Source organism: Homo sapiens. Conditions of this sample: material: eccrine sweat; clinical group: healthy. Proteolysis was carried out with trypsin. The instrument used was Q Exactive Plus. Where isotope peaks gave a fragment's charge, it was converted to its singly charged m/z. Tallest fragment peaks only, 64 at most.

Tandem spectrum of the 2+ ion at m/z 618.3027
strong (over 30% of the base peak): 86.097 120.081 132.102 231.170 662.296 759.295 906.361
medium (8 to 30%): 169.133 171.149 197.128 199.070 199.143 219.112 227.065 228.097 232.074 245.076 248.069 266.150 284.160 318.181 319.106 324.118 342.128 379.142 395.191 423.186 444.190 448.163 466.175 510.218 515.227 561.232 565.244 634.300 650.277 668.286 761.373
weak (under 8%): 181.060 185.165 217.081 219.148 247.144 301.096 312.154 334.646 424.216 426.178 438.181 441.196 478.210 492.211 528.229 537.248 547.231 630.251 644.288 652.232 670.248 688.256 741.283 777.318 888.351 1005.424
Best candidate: EDPVSC[Carbamidomethyl]AFVVL, near certain, 99%
Modifications: carbamidomethylation on C6; Calculated monoisotopic mass: 1234.5904 Da; Error: +0.4 ppm; Matched intensity: 82%; Cleavages seen: 9 of 10; Protein match: Caspase-14 (CASP14, P31944); Protein's organism: Homo sapiens; Observed mass: 1234.591 Da; Peptide ends: one end was not made by the enzyme
What each peak is:
* 120.081 = imm(F)
* 231.170 = y2
* 759.295 = b7
* 86.097 = imm(L/I)
* 906.361 = b8
* 132.102 = y1
* 662.296 = int PVSC[Carbamidomethyl]AF
* 515.227 = int PVSC[Carbamidomethyl]A
* 319.106 = int SC[Carbamidomethyl]A
* 169.133 = int PV-28
* 379.142 = int C[Carbamidomethyl]AF
* 284.160 = int PVS
* 423.186 = b4-18
* 466.175 = int SC[Carbamidomethyl]AF
* 510.218 = b5-18
* 171.149 = int VV-28
* 197.128 = int PV
* 324.118 = b3-18
* 444.190 = int PVSC[Carbamidomethyl]
* 245.076 = b2
* 248.069 = int SC[Carbamidomethyl]
* 266.150 = int PVS-18
* 199.143 = int VV
* 227.065 = b2-18
* 232.074 = int C[Carbamidomethyl]A
* 318.181 = int AFV
* 219.112 = int AF
* 342.128 = b3
* 441.196 = b4
* 219.148 = int FV-28
* 741.283 = b7-18
* 217.081 = a2
* 1005.424 = b9
* 688.256 = b6
* 888.351 = b8-18
* 670.248 = b6-18
* 247.144 = int FV
* 301.096 = int SC[Carbamidomethyl]A-18
* 478.210 = int C[Carbamidomethyl]AFV
* 528.229 = b5
* 312.154 = int DPV